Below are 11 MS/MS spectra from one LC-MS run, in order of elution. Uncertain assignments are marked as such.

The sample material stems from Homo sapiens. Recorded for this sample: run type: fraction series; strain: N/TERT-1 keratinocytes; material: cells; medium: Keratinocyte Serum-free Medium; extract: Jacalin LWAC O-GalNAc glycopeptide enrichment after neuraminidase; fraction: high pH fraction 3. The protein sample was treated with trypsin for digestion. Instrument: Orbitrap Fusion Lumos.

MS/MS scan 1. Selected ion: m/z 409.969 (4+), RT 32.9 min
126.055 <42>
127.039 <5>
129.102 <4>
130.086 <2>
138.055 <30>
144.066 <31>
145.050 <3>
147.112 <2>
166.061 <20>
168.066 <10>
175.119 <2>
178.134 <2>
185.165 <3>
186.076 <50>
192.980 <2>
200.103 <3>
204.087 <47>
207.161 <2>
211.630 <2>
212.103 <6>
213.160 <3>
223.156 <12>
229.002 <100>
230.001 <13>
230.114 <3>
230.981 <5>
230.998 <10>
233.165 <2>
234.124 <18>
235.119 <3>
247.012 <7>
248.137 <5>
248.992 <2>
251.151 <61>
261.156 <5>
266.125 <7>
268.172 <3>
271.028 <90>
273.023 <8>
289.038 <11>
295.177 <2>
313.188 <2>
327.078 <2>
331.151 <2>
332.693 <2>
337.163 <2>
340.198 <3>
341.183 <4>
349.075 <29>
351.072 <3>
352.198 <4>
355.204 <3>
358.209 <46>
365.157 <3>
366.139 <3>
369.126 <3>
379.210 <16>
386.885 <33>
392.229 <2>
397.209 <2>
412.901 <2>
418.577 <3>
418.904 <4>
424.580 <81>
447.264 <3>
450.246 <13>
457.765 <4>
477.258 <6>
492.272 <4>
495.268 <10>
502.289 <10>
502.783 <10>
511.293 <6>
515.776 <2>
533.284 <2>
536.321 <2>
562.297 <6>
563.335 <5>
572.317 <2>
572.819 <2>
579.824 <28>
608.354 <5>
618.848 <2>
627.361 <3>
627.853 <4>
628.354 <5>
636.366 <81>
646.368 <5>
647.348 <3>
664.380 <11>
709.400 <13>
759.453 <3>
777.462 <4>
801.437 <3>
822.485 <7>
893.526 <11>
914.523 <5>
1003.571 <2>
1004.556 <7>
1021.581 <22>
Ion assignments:
* 147.112 = y1
* 261.156 = y2
* 358.209 = y3
* 495.268 = y4
* 248.137 = y4^2
* 608.354 = y5
* 709.400 = y6
* 355.204 = y6^2
* 822.485 = y7
* 893.526 = y8
* 447.264 = y8^2
* 1021.581 = y9
* 511.293 = y9^2
* 579.824 = y10^2
* 386.885 = y10^3
* 251.151 = b2
* 379.210 = b3
* 450.246 = b4
* 563.335 = b5
* 664.380 = b6
* 332.693 = b6^2
* 777.462 = b7
* 914.523 = b8
* 457.765 = b8^2
* 129.102 = y1-H2O
* 130.086 = y1-NH3
* 340.198 = y3-H2O
* 341.183 = y3-NH3
* 477.258 = y4-H2O
* 1003.571 = y9-H2O
* 1004.556 = y9-NH3
* 502.289 = y9-H2O^2
* 502.783 = y9-NH3^2
* 646.368 = b6-H2O
* 647.348 = b6-NH3
* 759.453 = b7-H2O
* 223.156 = a2
* 138.055 = oxonium HexNAc fragment
* 144.066 = oxonium HexNAc fragment
* 168.066 = oxonium HexNAc-2H2O
* 186.076 = oxonium HexNAc-H2O
* 204.087 = oxonium HexNAc
* 366.139 = oxonium HexHexNAc
* 424.580 = Y0^3
* 492.272 = Y1^3
* 636.366 = Y0^2
* 200.103 = QA internal
* 212.103 = PN internal
* 235.119 = HP internal
* 266.125 = HQ internal
* 313.188 = QAI internal
* 337.163 = HQA internal
* 352.198 = TLH internal
Peptide candidates:
  IHQAIT[+365.1322]LHPNK (confidence 0.90)
Cleavages seen: 10 of 10
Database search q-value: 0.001

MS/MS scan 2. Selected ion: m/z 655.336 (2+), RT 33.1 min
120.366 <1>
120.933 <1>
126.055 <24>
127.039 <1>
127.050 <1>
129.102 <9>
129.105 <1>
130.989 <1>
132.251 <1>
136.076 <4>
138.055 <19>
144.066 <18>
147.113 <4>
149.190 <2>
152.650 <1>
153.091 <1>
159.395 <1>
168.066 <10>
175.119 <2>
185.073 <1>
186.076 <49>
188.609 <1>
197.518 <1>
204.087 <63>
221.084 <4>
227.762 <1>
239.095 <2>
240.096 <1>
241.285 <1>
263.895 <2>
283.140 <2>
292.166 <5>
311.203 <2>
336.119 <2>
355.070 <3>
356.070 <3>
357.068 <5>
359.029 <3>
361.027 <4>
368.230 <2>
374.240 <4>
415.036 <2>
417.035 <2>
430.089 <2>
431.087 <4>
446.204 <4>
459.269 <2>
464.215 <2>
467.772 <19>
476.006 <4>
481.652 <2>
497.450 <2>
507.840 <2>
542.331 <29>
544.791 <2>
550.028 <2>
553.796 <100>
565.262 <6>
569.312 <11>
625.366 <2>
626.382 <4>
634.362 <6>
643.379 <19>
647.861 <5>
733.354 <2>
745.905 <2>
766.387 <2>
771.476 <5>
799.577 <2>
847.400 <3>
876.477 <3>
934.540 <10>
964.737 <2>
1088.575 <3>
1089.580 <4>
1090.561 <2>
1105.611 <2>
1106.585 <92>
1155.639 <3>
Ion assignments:
* 147.113 = y1
* 374.240 = y3
* 542.331 = y5
* 643.379 = y6
* 771.476 = y7
* 934.540 = y8
* 467.772 = y8^2
* 336.119 = b3
* 464.215 = b4
* 565.262 = b5
* 733.354 = b7
* 847.400 = b8
* 129.102 = y1-H2O
* 625.366 = y6-H2O
* 446.204 = b4-H2O
* 138.055 = oxonium HexNAc fragment
* 144.066 = oxonium HexNAc fragment
* 168.066 = oxonium HexNAc-2H2O
* 186.076 = oxonium HexNAc-H2O
* 204.087 = oxonium HexNAc
* 553.796 = Y0^2
* 1106.585 = Y0
* 283.140 = PAN internal
* 292.166 = YK internal
* 136.076 = Y immonium
Peptide candidates:
  GDYKT[+203.0794]PANLK (confidence 0.90)
Cleavages seen: 7 of 9
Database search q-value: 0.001

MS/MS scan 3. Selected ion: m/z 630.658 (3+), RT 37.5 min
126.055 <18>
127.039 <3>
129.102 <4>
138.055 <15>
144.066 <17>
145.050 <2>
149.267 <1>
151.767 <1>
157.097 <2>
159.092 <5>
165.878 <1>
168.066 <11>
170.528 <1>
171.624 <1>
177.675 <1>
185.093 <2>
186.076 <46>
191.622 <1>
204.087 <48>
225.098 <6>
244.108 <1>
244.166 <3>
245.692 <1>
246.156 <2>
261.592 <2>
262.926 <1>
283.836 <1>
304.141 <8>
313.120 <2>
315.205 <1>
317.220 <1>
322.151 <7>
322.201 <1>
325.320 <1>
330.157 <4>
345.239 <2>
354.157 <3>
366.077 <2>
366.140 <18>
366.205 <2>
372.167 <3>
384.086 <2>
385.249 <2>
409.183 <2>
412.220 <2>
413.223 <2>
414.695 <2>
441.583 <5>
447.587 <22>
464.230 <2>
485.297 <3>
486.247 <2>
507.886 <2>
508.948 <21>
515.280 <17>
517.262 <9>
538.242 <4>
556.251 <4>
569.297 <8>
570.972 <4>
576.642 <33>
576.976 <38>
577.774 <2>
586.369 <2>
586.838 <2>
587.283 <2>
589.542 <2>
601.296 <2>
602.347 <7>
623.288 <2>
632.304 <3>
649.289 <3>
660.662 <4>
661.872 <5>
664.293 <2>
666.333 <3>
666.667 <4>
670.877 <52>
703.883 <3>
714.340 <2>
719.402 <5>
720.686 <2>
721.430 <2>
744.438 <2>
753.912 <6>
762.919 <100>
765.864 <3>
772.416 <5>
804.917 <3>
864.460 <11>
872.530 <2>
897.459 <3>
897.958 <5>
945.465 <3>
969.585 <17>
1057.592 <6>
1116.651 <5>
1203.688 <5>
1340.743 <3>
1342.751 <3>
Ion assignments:
* 246.156 = y2
* 586.369 = y5
* 744.438 = y7
* 872.530 = y8
* 969.585 = y9
* 485.297 = y9^2
* 1116.651 = y10
* 1203.688 = y11
* 602.347 = y11^2
* 1340.743 = y12
* 670.877 = y12^2
* 447.587 = y12^3
* 719.402 = y13^2
* 185.093 = b2
* 322.151 = b3
* 409.183 = b4
* 556.251 = b5
* 661.872 = y12-H2O^2
* 304.141 = b3-H2O
* 538.242 = b5-H2O
* 157.097 = a2
* 138.055 = oxonium HexNAc fragment
* 144.066 = oxonium HexNAc fragment
* 168.066 = oxonium HexNAc-2H2O
* 186.076 = oxonium HexNAc-H2O
* 204.087 = oxonium HexNAc
* 366.140 = oxonium HexHexNAc
* 508.948 = Y0^3
* 576.642 = Y1^3
* 762.919 = Y0^2
* 864.460 = Y1^2
* 225.098 = HS internal
* 354.157 = HSF-H2O internal
* 372.167 = HSF internal
* 576.976 = Y1^3 iso1
Peptide candidates:
  SPHSFPKGTQVIAR, carrying O-linked sugar of composition HexNAc1Hex1 (+365.132 Da) at an undetermined site (confidence 0.90)

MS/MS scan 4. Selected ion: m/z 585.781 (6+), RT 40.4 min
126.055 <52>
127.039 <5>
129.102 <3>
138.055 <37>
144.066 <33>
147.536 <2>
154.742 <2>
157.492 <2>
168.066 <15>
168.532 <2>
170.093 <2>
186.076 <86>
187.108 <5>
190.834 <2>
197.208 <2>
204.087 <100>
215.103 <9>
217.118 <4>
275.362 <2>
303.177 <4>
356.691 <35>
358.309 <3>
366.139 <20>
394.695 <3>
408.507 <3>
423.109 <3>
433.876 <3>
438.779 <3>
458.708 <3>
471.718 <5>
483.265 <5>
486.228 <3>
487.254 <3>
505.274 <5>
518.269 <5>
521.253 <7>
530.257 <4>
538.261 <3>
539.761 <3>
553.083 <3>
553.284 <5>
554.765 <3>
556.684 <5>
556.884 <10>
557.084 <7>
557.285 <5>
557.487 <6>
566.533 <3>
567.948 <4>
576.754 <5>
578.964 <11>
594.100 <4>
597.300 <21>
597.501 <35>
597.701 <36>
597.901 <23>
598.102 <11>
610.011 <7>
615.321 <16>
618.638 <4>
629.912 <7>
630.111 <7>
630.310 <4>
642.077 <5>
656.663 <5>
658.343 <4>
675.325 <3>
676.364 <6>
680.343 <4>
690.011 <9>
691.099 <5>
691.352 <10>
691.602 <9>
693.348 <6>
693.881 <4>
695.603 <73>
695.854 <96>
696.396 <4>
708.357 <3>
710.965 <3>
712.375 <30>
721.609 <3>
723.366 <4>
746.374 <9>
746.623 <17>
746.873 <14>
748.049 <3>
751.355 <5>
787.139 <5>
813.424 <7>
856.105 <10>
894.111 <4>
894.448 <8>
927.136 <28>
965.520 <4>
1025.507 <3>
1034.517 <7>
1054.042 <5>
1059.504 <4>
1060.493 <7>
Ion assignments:
* 303.177 = y2
* 518.269 = y4
* 615.321 = y5
* 712.375 = y6
* 356.691 = y6^2
* 813.424 = y7
* 696.396 = y12^2
* 748.049 = y20^3
* 894.111 = y24^3
* 215.103 = b2
* 538.261 = b5
* 675.325 = b6
* 751.355 = b14^2
* 618.638 = b17^3
* 1034.517 = b19^2
* 690.011 = b19^3
* 1025.507 = b19-H2O^2
* 187.108 = a2
* 138.055 = oxonium HexNAc fragment
* 144.066 = oxonium HexNAc fragment
* 168.066 = oxonium HexNAc-2H2O
* 186.076 = oxonium HexNAc-H2O
* 204.087 = oxonium HexNAc
* 366.139 = oxonium HexHexNAc
* 556.684 = Y0^5
* 695.603 = Y0^4
* 746.374 = Y1^4
* 927.136 = Y0^3
* 556.884 = Y0^5 iso1
* 557.084 = Y0^5 iso2
* 557.285 = Y0^5 iso3
* 695.854 = Y0^4 iso1
* 746.623 = Y1^4 iso1
* 746.873 = Y1^4 iso2
* 894.448 = y24^3 iso1
Peptide candidates:
  VDVSHHSTVDSSHLHSKITPPSQQR with O-linked sugar of composition HexNAc2Hex2 (+730.264 Da); the site is not settled (confidence 0.90)

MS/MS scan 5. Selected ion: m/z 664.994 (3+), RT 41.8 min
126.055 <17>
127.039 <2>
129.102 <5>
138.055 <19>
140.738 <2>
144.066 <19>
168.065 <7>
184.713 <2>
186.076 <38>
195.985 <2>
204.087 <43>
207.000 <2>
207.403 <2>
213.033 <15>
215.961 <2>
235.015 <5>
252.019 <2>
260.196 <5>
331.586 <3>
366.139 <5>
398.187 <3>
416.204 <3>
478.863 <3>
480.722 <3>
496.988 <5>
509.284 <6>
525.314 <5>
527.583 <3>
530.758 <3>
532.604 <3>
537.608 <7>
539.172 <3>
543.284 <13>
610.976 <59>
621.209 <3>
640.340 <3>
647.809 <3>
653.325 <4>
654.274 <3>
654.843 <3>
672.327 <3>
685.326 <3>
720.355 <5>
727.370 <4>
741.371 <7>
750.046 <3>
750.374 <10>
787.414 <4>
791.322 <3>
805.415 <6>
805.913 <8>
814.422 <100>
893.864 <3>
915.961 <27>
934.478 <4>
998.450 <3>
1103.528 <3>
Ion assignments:
* 260.196 = y2
* 525.314 = y4
* 640.340 = y5
* 787.414 = y6
* 934.478 = y7
* 672.327 = y11^2
* 750.374 = y13^2
* 509.284 = b5
* 1103.528 = b10
* 741.371 = b13^2
* 129.102 = y1-H2O
* 138.055 = oxonium HexNAc fragment
* 144.066 = oxonium HexNAc fragment
* 168.065 = oxonium HexNAc-2H2O
* 186.076 = oxonium HexNAc-H2O
* 204.087 = oxonium HexNAc
* 366.139 = oxonium HexHexNAc
* 543.284 = Y0^3
* 610.976 = Y1^3
* 814.422 = Y0^2
* 915.961 = Y1^2
Peptide candidates:
  KGVS[+365.1322]HGQFFDQHLK (confidence 0.90)
Cleavages seen: 9 of 13
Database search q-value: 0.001

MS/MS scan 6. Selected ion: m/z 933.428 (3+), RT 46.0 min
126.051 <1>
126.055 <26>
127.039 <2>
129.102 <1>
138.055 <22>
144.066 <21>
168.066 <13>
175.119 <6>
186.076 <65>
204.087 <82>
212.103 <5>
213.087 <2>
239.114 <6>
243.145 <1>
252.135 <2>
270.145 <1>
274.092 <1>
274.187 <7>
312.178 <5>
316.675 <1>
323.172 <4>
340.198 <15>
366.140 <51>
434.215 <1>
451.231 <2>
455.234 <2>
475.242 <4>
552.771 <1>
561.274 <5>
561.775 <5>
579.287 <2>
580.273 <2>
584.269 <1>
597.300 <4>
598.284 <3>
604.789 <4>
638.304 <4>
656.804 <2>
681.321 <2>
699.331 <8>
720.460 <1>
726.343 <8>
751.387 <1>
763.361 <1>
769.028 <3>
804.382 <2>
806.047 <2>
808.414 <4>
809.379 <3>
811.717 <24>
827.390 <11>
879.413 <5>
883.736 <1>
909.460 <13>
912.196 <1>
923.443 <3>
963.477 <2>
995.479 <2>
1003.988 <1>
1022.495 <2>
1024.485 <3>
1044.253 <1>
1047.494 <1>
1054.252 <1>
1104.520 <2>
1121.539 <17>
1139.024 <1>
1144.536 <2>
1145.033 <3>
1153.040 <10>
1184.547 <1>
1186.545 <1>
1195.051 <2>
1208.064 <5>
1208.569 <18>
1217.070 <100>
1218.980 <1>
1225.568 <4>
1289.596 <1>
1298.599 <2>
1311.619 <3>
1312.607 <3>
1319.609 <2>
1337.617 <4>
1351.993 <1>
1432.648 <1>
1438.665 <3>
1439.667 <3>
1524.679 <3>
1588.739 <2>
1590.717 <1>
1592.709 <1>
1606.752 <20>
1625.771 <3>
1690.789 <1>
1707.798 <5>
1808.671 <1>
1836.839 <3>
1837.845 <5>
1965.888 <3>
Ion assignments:
* 175.119 = y1
* 312.178 = y2
* 475.242 = y3
* 638.304 = y4
* 751.387 = y5
* 808.414 = y6
* 909.460 = y7
* 455.234 = y7^2
* 1024.485 = y8
* 1121.539 = y9
* 561.274 = y9^2
* 1208.569 = y10
* 604.789 = y10^2
* 1337.617 = y11
* 1438.665 = y12
* 1606.752 = y14
* 1707.798 = y15
* 1836.839 = y16
* 1965.888 = y17
* 1047.494 = y18^2
* 1104.520 = y19^2
* 1153.040 = y20^2
* 769.028 = y20^3
* 597.300 = b6
* 726.343 = b7
* 827.390 = b8
* 995.479 = b10
* 1225.568 = b12
* 1312.607 = b13
* 656.804 = b13^2
* 1524.679 = b15
* 1319.609 = y11-H2O
* 1588.739 = y14-H2O
* 1144.536 = y20-NH3^2
* 451.231 = b5-NH3
* 579.287 = b6-H2O
* 580.273 = b6-NH3
* 809.379 = b8-H2O
* 138.055 = oxonium HexNAc fragment
* 144.066 = oxonium HexNAc fragment
* 168.066 = oxonium HexNAc-2H2O
* 186.076 = oxonium HexNAc-H2O
* 204.087 = oxonium HexNAc
* 366.140 = oxonium HexHexNAc
* 811.717 = Y0^3
* 879.413 = Y1^3
* 1217.070 = Y0^2
* 212.103 = PN internal
* 213.087 = PD internal
* 243.145 = NK internal
* 252.135 = TPA-H2O internal
* 270.145 = TPA internal
* 340.198 = PNK internal
* 598.284 = PNKEE internal
* 699.331 = PNKEET internal
* 561.775 = y9^2 iso1
* 1145.033 = y20-NH3^2 iso1
* 1439.667 = y12 iso1
* 1837.845 = y16 iso1
Peptide candidates:
  GAPNKEETPATESPDTGLYYHR with O-linked sugar of composition HexNAc1Hex1 (+365.132 Da); the site is not settled (confidence 0.90)

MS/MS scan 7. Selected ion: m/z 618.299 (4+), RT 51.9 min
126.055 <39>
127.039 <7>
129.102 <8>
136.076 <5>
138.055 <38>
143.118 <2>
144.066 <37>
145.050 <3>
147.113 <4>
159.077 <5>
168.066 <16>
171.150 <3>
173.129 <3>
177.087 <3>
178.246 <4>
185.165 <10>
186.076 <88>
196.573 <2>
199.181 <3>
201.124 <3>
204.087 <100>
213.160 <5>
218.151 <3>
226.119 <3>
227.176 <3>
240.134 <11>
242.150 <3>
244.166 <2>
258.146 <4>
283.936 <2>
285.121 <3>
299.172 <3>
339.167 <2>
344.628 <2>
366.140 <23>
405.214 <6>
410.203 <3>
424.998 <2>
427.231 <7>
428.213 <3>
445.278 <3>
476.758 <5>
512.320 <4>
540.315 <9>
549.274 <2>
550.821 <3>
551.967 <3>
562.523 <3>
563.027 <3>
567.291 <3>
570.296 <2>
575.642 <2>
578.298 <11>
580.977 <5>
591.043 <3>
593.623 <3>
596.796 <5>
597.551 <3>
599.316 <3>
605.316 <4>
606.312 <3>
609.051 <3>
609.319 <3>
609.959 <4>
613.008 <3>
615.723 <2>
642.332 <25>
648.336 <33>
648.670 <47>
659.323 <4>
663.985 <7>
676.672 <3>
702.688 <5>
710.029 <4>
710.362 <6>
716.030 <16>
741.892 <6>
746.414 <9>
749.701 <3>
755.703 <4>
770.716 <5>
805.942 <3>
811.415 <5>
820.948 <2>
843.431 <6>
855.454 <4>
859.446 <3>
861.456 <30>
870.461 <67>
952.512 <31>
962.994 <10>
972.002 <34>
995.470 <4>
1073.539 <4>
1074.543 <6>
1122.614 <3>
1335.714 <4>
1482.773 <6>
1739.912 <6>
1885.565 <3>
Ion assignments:
* 147.113 = y1
* 218.151 = y2
* 445.278 = y4
* 859.446 = y7
* 1335.714 = y11
* 1482.773 = y12
* 741.892 = y12^2
* 805.942 = y13^2
* 258.146 = b2
* 405.214 = b3
* 129.102 = y1-H2O
* 201.124 = y2-NH3
* 240.134 = b2-H2O
* 138.055 = oxonium HexNAc fragment
* 144.066 = oxonium HexNAc fragment
* 168.066 = oxonium HexNAc-2H2O
* 186.076 = oxonium HexNAc-H2O
* 204.087 = oxonium HexNAc
* 366.140 = oxonium HexHexNAc
* 870.461 = Y0^2
* 972.002 = Y1^2
* 1739.912 = Y0
* 185.165 = VI-CO internal
* 213.160 = VI internal
* 299.172 = NLA internal
* 136.076 = Y immonium
Peptide candidates:
  EKFYT[+730.2644]VINHYNLAK (confidence 0.90)
Cleavages seen: 7 of 13
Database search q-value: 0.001

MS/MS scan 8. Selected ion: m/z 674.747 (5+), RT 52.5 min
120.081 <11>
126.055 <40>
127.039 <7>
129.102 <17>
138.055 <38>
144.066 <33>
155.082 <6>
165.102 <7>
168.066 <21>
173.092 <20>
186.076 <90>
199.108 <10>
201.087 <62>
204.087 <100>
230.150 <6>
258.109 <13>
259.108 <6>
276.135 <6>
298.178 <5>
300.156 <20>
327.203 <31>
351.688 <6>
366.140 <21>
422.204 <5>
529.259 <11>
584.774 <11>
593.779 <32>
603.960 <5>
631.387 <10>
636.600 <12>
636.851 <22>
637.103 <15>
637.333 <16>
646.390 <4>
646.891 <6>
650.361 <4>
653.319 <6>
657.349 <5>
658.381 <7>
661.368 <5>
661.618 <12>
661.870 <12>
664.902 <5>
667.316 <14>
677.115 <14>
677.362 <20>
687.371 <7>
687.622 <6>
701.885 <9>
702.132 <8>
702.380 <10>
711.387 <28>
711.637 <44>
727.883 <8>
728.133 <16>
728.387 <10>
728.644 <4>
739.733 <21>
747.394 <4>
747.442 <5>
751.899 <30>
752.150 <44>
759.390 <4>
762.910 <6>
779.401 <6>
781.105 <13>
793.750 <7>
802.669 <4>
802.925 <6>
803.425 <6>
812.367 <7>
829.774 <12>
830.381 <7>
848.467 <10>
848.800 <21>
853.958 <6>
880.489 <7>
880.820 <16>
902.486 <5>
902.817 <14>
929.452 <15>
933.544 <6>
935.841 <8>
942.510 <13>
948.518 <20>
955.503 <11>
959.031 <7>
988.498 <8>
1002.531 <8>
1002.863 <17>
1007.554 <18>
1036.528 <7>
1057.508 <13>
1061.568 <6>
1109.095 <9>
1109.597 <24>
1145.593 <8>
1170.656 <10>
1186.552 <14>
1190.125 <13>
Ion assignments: -
Peptide candidates: unknown

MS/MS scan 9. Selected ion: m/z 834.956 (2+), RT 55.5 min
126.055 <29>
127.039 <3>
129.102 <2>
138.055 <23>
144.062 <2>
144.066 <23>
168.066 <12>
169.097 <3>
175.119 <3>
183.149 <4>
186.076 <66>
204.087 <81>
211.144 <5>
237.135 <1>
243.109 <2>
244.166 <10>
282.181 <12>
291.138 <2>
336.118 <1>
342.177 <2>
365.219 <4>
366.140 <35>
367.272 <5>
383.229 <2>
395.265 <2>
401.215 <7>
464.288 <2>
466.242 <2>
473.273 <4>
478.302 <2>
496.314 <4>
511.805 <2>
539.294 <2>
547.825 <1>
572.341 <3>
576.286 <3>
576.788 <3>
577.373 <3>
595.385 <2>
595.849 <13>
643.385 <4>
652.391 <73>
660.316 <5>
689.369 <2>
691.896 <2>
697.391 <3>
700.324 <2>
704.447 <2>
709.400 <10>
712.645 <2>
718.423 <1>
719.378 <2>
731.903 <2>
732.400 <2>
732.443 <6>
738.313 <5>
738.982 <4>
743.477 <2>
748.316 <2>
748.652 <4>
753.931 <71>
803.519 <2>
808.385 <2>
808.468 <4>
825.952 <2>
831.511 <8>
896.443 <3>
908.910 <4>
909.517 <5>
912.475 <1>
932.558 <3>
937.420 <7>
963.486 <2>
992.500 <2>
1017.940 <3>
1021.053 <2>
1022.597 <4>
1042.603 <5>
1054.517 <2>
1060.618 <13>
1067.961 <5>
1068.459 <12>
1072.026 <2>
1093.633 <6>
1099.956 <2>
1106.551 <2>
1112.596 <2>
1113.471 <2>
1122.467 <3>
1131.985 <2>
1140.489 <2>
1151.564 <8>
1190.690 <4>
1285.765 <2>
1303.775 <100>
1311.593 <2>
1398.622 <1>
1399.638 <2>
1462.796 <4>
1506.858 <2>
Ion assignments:
* 244.166 = y2
* 473.273 = y4
* 572.341 = y5
* 709.400 = y6
* 808.468 = y7
* 909.517 = y8
* 1022.597 = y9
* 511.805 = y9^2
* 1093.633 = y10
* 1190.690 = y11
* 595.849 = y11^2
* 211.144 = b2
* 282.181 = b3
* 395.265 = b4
* 496.314 = b5
* 595.385 = b6
* 732.443 = b7
* 831.511 = b8
* 932.558 = b9
* 1060.618 = b10
* 129.102 = y1-H2O
* 478.302 = b5-H2O
* 577.373 = b6-H2O
* 1042.603 = b10-H2O
* 183.149 = a2
* 367.272 = a4
* 704.447 = a7
* 803.519 = a8
* 138.055 = oxonium HexNAc fragment
* 144.066 = oxonium HexNAc fragment
* 168.066 = oxonium HexNAc-2H2O
* 186.076 = oxonium HexNAc-H2O
* 204.087 = oxonium HexNAc
* 366.140 = oxonium HexHexNAc
* 652.391 = Y0^2
* 753.931 = Y1^2
* 1303.775 = Y0
* 1506.858 = Y1
* 169.097 = PA internal
* 237.135 = VH internal
* 383.229 = PALT internal
* 466.242 = HVTQ internal
Peptide candidates:
  LPALTVHVTQPK and O-linked sugar of composition HexNAc1Hex1 (+365.132 Da), position not fixed by the fragments (confidence 0.90)

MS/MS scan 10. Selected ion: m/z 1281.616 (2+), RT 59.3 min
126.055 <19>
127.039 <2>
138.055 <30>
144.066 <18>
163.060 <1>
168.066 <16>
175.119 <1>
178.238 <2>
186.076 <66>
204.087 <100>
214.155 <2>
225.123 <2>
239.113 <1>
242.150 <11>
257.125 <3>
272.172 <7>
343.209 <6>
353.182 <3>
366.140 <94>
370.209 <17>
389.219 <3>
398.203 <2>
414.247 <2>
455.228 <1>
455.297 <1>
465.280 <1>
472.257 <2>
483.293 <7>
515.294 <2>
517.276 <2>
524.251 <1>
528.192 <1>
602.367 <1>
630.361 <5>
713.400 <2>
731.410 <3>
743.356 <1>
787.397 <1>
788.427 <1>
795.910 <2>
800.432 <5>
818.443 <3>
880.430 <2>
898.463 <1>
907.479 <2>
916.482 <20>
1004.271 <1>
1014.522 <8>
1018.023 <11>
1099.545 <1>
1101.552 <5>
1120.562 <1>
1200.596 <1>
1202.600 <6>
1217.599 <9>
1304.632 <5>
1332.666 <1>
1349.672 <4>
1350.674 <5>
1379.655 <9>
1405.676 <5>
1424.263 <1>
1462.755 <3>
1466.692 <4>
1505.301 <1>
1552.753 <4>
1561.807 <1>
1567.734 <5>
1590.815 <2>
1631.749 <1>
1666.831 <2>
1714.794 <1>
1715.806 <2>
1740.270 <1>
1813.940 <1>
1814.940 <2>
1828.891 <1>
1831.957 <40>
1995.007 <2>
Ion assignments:
* 175.119 = y1
* 272.172 = y2
* 343.209 = y3
* 414.247 = y4
* 515.294 = y5
* 788.427 = y8
* 1014.522 = y10
* 1101.552 = y11
* 1202.600 = y12
* 1349.672 = y13
* 1462.755 = y14
* 1590.815 = y15
* 795.910 = y15^2
* 242.150 = b2
* 370.209 = b3
* 483.293 = b4
* 630.361 = b5
* 731.410 = b6
* 818.443 = b7
* 787.397 = y15-NH3^2
* 225.123 = b2-NH3
* 353.182 = b3-NH3
* 465.280 = b4-H2O
* 713.400 = b6-H2O
* 800.432 = b7-H2O
* 898.463 = b8-NH3
* 1200.596 = b11-H2O
* 214.155 = a2
* 455.297 = a4
* 602.367 = a5
* 138.055 = oxonium HexNAc fragment
* 144.066 = oxonium HexNAc fragment
* 168.066 = oxonium HexNAc-2H2O
* 186.076 = oxonium HexNAc-H2O
* 204.087 = oxonium HexNAc
* 366.140 = oxonium HexHexNAc
* 528.192 = oxonium Hex2HexNAc
* 916.482 = Y0^2
* 1018.023 = Y1^2
* 1831.957 = Y0
* 257.125 = QQ internal
* 389.219 = QLF internal
* 517.276 = QQLF internal
* 1350.674 = y13 iso1
Peptide candidates:
  IQQLFTSPESSVTAAPR + O-linked sugar of composition HexNAc2Hex2 (+730.264 Da) (site open) (confidence 0.90)

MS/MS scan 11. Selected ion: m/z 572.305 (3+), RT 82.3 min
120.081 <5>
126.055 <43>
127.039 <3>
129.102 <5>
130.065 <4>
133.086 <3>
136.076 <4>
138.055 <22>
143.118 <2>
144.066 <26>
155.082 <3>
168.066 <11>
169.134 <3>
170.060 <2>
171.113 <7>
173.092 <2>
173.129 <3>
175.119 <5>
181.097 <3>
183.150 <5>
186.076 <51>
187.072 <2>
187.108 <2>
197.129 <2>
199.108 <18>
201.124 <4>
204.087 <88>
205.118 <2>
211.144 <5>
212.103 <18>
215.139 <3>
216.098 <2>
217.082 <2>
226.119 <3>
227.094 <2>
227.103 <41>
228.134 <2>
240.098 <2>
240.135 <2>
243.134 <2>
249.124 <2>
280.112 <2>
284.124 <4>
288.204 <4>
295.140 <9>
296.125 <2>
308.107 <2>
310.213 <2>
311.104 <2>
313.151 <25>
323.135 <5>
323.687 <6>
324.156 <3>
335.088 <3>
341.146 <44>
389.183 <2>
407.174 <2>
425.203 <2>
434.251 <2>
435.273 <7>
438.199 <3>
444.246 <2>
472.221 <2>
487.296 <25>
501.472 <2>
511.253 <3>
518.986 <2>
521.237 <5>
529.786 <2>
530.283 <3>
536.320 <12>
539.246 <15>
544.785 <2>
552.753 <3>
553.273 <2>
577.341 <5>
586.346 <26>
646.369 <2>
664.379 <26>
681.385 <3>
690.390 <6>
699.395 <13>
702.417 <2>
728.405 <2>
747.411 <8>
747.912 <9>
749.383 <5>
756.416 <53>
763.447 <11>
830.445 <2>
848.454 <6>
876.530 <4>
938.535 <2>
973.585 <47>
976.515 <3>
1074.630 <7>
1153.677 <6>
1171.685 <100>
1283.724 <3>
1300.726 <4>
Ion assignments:
* 175.119 = y1
* 288.204 = y2
* 435.273 = y3
* 536.320 = y4
* 664.379 = y5
* 763.447 = y6
* 876.530 = y7
* 973.585 = y8
* 487.296 = y8^2
* 1074.630 = y9
* 1171.685 = y10
* 586.346 = y10^2
* 1300.726 = y11
* 434.251 = y11^3
* 699.395 = y12^2
* 212.103 = b3
* 341.146 = b4
* 438.199 = b5
* 539.246 = b6
* 749.383 = b8
* 848.454 = b9
* 976.515 = b10
* 646.369 = y5-H2O
* 323.687 = y5-H2O^2
* 1153.677 = y10-H2O
* 577.341 = y10-H2O^2
* 690.390 = y12-H2O^2
* 323.135 = b4-H2O
* 521.237 = b6-H2O
* 830.445 = b9-H2O
* 313.151 = a4
* 511.253 = a6
* 138.055 = oxonium HexNAc fragment
* 144.066 = oxonium HexNAc fragment
* 168.066 = oxonium HexNAc-2H2O
* 186.076 = oxonium HexNAc-H2O
* 204.087 = oxonium HexNAc
* 756.416 = Y0^2
* 155.082 = GP internal
* 171.113 = PT-CO internal
* 181.097 = PT-H2O internal
* 183.150 = PL-CO internal
* 199.108 = PT internal
* 211.144 = PL internal
* 227.103 = PE internal
* 228.134 = VQ internal
* 249.124 = TF internal
* 284.124 = GPE internal
* 310.213 = PLV internal
* 324.156 = PEP internal
* 425.203 = PEPT internal
* 120.081 = F immonium
Peptide candidates:
  GGPEPTPLVQTFLR with O-linked sugar of composition HexNAc1 (+203.079 Da); the site is not settled (confidence 0.90)